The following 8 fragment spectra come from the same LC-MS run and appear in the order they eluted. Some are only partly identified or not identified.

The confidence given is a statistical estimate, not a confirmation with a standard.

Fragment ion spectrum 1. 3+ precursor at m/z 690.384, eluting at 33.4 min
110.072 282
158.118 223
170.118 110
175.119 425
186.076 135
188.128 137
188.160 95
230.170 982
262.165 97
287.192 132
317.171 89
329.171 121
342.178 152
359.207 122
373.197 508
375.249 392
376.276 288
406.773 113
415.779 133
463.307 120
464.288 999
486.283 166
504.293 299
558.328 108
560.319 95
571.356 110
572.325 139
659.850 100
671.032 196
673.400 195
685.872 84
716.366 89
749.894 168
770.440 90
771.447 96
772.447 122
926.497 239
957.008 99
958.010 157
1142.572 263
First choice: (tmt)-GPAK(tmt)N(deam)SEPEEVIPSR, confident, 99%
Assigned peaks:
110.072 282 unknown
158.118 223 unknown
170.118 110 unknown
175.119 425 y1
186.076 135 unknown
188.128 137 unknown
188.160 95 unknown
230.170 982 cleaved tag
262.165 97 unknown
287.192 132 b1
317.171 89 unknown
329.171 121 unknown
342.178 152 y3-NH3
359.207 122 y3
373.197 508 unknown
375.249 392 unknown
376.276 288 unknown
406.773 113 b4^2
415.779 133 unknown
463.307 120 unknown
464.288 999 b5^2
486.283 166 unknown
504.293 299 unknown
558.328 108 unknown
560.319 95 unknown
571.356 110 y5
572.325 139 b7^2
659.850 100 unknown
671.032 196 unknown
673.400 195 unknown
685.872 84 unknown
716.366 89 unknown
749.894 168 b10^2
770.440 90 unknown
771.447 96 unknown
772.447 122 unknown
926.497 239 y8
957.008 99 unknown
958.010 157 unknown
1142.572 263 y10

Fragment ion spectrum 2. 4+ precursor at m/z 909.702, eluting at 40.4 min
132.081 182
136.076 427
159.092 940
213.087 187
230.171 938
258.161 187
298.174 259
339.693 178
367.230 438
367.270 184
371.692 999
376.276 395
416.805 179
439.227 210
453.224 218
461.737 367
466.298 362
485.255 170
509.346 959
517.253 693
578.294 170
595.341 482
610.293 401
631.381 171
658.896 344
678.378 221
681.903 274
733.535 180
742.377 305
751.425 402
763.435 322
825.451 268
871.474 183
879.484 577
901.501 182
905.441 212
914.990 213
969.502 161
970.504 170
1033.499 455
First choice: (tmt)-HVEM(ox)YQWVETEESSEYTEDGQVK(tmt)K(tmt) as its M+1 isotope, confident, 99%
Assigned peaks:
132.081 182 unknown
136.076 427 imm Y
159.092 940 imm W
213.087 187 unknown
230.171 938 cleaved tag
258.161 187 unknown
298.174 259 b3^2
339.693 178 unknown
367.230 438 b1
367.270 184 y2^2
371.692 999 b4^2
376.276 395 y1
416.805 179 y3^2
439.227 210 unknown
453.224 218 b5^2
461.737 367 unknown
466.298 362 b2
485.255 170 unknown
509.346 959 y5^2
517.253 693 b6^2
578.294 170 unknown
595.341 482 b3
610.293 401 b7^2
631.381 171 y7^2
658.896 344 unknown
678.378 221 b4-CH4SO
681.903 274 y8^2
733.535 180 y2
742.377 305 b4
751.425 402 unknown
763.435 322 y9^2
825.451 268 unknown
871.474 183 y11^2
879.484 577 unknown
901.501 182 unknown
905.441 212 b5
914.990 213 y12^2
969.502 161 b6-CH4SO
970.504 170 y13-H2O^2
1033.499 455 b6

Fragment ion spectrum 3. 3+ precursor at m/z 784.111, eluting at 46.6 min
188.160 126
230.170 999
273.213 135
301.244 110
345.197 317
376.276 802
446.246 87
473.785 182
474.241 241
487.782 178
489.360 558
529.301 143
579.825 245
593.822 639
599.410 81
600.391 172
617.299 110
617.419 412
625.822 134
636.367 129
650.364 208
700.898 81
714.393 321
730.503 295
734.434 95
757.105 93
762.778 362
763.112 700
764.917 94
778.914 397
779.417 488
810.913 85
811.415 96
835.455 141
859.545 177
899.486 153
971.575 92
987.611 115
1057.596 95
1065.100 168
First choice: (tmt)-DEE(me)K(tmt)M(ox)ELQEIQLK(tmt), tentative, 45%; or (tmt)-DEE(me)K(tmt)M(ox)EIQEIQLK(tmt), tentative, 45%
Assigned peaks, taking the likeliest candidate:
188.160 126 unknown
230.170 999 cleaved tag
273.213 135 unknown
301.244 110 unknown
345.197 317 b1
376.276 802 y1
446.246 87 a2
473.785 182 unknown
474.241 241 b2
487.782 178 b4^2
489.360 558 y2
529.301 143 unknown
579.825 245 unknown
593.822 639 unknown
599.410 81 y3-H2O
600.391 172 y3-NH3
617.299 110 b3
617.419 412 y3
625.822 134 b6^2
636.367 129 unknown
650.364 208 unknown
700.898 81 unknown
714.393 321 unknown
730.503 295 y4
734.434 95 unknown
757.105 93 unknown
762.778 362 precursor-CH4SO^3
763.112 700 precursor-CH4SO^3 13C
764.917 94 unknown
778.914 397 unknown
779.417 488 unknown
810.913 85 b9^2
811.415 96 b9^2 13C
835.455 141 unknown
859.545 177 y5
899.486 153 unknown
971.575 92 unknown
987.611 115 y6
1057.596 95 b5-CH4SO
1065.100 168 unknown

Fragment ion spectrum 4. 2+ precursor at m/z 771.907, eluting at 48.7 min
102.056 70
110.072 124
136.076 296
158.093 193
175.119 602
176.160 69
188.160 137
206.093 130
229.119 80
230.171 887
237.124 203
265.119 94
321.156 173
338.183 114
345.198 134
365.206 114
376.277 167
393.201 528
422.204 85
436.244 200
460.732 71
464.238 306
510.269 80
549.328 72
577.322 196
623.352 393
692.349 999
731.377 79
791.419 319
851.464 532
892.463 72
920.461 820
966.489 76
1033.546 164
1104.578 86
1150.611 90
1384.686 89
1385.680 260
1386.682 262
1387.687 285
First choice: (tmt)-M(diox)ALDVEIATYR, fairly confident, 90%
Assigned peaks:
102.056 70 imm E
110.072 124 unknown
136.076 296 imm Y
158.093 193 y1-NH3
175.119 602 y1
176.160 69 unknown
188.160 137 unknown
206.093 130 unknown
229.119 80 internal LD
230.171 887 cleaved tag
237.124 203 internal TY-CO
265.119 94 internal TY
321.156 173 y2-NH3
338.183 114 y2
345.198 134 unknown
365.206 114 a1
376.277 167 unknown
393.201 528 b1
422.204 85 y3-NH3
436.244 200 a2
460.732 71 unknown
464.238 306 b2
510.269 80 y4
549.328 72 a3
577.322 196 b3
623.352 393 y5
692.349 999 b4
731.377 79 unknown
791.419 319 b5
851.464 532 y7
892.463 72 a6
920.461 820 b6
966.489 76 y8
1033.546 164 b7
1104.578 86 b8
1150.611 90 y10
1384.686 89 unknown
1385.680 260 unknown
1386.682 262 unknown
1387.687 285 unknown

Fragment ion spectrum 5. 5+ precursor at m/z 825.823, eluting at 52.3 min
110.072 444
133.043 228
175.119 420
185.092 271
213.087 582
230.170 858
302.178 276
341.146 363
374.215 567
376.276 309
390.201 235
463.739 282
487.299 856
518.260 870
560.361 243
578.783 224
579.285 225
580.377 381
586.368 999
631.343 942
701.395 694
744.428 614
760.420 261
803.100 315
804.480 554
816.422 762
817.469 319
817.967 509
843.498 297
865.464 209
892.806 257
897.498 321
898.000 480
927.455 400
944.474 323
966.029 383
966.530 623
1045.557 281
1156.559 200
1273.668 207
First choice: (tmt)-C(cam)QILVSDIDYK(tmt)HPLHEWTC(cam)LPDQN(deam)DVIQAR as its M+2 isotope, fairly confident, 90%
Assigned peaks:
110.072 444 imm H
133.043 228 imm C(cam)
175.119 420 y1
185.092 271 internal PD-CO
213.087 582 internal PD
230.170 858 cleaved tag
302.178 276 unknown
341.146 363 internal PDQ
374.215 567 y3
376.276 309 unknown
390.201 235 b1
463.739 282 y8-H2O^2
487.299 856 y4
518.260 870 b2
560.361 243 unknown
578.783 224 y10^2
579.285 225 y10^2 13C
580.377 381 unknown
586.368 999 y5
631.343 942 b3
701.395 694 y6
744.428 614 b4
760.420 261 unknown
803.100 315 b16^3
804.480 554 unknown
816.422 762 y7
817.469 319 unknown
817.967 509 unknown
843.498 297 b5
865.464 209 unknown
892.806 257 unknown
897.498 321 b11^2
898.000 480 b11^2 13C
927.455 400 y8-NH3
944.474 323 y8
966.029 383 b12^2
966.530 623 b12^2 13C
1045.557 281 b7
1156.559 200 y10
1273.668 207 b9

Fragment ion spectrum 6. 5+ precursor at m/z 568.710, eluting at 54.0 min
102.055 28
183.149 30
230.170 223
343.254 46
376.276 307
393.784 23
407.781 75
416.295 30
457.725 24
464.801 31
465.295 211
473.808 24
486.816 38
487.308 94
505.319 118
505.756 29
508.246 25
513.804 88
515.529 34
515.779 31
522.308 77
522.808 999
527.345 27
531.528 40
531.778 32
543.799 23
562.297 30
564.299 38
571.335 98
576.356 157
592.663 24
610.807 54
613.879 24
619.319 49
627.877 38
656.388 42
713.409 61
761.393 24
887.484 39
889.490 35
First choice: (tmt)-LNK(tmt)DDPIGNINLAM(ox)EIAEK(tmt) plus a calcium ion in place of two protons (+37.947 Da), site not determined, fairly confident, 90%
Assigned peaks:
102.055 28 imm E
183.149 30 unknown
230.170 223 cleaved tag
343.254 46 b1
376.276 307 y1
393.784 23 unknown
407.781 75 b3^2
416.295 30 unknown
457.725 24 unknown
464.801 31 unknown
465.295 211 b4^2
473.808 24 unknown
486.816 38 unknown
487.308 94 y2-H2O
505.319 118 y2
505.756 29 unknown
508.246 25 unknown
513.804 88 b5-H2O^2
515.529 34 unknown
515.779 31 unknown
522.308 77 unknown
522.808 999 b5^2
527.345 27 unknown
531.528 40 unknown
531.778 32 unknown
543.799 23 unknown
562.297 30 unknown
564.299 38 unknown
571.335 98 b6^2
576.356 157 y3
592.663 24 unknown
610.807 54 unknown
613.879 24 unknown
619.319 49 unknown
627.877 38 b7^2
656.388 42 b8^2
713.409 61 b9^2
761.393 24 unknown
887.484 39 unknown
889.490 35 unknown

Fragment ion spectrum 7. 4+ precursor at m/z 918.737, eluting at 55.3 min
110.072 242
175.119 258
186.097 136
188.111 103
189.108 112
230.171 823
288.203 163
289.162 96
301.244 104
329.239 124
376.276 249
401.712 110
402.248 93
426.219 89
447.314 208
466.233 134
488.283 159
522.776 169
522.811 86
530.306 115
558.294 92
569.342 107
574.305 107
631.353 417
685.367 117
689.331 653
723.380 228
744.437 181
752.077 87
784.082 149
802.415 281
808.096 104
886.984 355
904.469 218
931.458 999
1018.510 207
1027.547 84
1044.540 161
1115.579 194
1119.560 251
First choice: (tmt)-SQEDLEIALTHK(tmt)DDNISALTNC(cam)ITQLNR as its M+1 isotope, confident, 98%
Assigned peaks:
110.072 242 imm H
175.119 258 y1
186.097 136 unknown
188.111 103 unknown
189.108 112 unknown
230.171 823 cleaved tag
288.203 163 unknown
289.162 96 y2
301.244 104 unknown
329.239 124 unknown
376.276 249 unknown
401.712 110 unknown
402.248 93 y3
426.219 89 unknown
447.314 208 unknown
466.233 134 unknown
488.283 159 unknown
522.776 169 unknown
522.811 86 unknown
530.306 115 y4
558.294 92 unknown
569.342 107 unknown
574.305 107 b3
631.353 417 y5
685.367 117 b14^3
689.331 653 b4
723.380 228 b15^3
744.437 181 y6
752.077 87 unknown
784.082 149 unknown
802.415 281 b5
808.096 104 unknown
886.984 355 unknown
904.469 218 y7
931.458 999 b6
1018.510 207 y8
1027.547 84 b14^2
1044.540 161 b7
1115.579 194 b8
1119.560 251 y9

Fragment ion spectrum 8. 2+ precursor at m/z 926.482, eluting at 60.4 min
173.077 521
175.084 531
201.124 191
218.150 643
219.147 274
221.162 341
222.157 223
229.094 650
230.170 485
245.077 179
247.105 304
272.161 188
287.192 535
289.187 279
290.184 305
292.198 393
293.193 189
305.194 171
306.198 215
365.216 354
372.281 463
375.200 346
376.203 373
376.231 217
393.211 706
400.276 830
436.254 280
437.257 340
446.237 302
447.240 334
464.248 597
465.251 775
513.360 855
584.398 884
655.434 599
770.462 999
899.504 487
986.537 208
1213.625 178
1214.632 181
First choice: (tmt)-GILAADESVGSM(ox)AK(succ)R as its M+2 isotope, fairly confident, 90%
Assigned peaks:
173.077 521 unknown
175.084 531 unknown
201.124 191 unknown
218.150 643 unknown
219.147 274 unknown
221.162 341 unknown
222.157 223 unknown
229.094 650 unknown
230.170 485 cleaved tag
245.077 179 unknown
247.105 304 unknown
272.161 188 unknown
287.192 535 b1
289.187 279 unknown
290.184 305 unknown
292.198 393 unknown
293.193 189 unknown
305.194 171 unknown
306.198 215 unknown
365.216 354 unknown
372.281 463 a2
375.200 346 unknown
376.203 373 unknown
376.231 217 unknown
393.211 706 unknown
400.276 830 b2
436.254 280 unknown
437.257 340 unknown
446.237 302 unknown
447.240 334 unknown
464.248 597 unknown
465.251 775 unknown
513.360 855 b3
584.398 884 b4
655.434 599 b5
770.462 999 b6
899.504 487 b7
986.537 208 b8
1213.625 178 unknown
1214.632 181 unknown

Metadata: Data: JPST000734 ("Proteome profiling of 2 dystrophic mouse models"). Sampled organism(s): Mus musculus. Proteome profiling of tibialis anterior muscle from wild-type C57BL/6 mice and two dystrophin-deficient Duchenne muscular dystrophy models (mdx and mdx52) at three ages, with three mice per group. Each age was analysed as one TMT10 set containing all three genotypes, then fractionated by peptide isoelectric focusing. Sample details: strain: C57BL/6 background; material: tibialis anterior muscle; health: mixed: healthy and Duchenne muscular dystrophy models; time: 16 weeks of age; multiplexed genotypes: wild type, mdx, mdx52 (3 mice each); fraction: IEF fraction 40. The proteins had been digested by trypsin. The peptide ions were fragmented by HCD; the mass spectrometer was Q Exactive.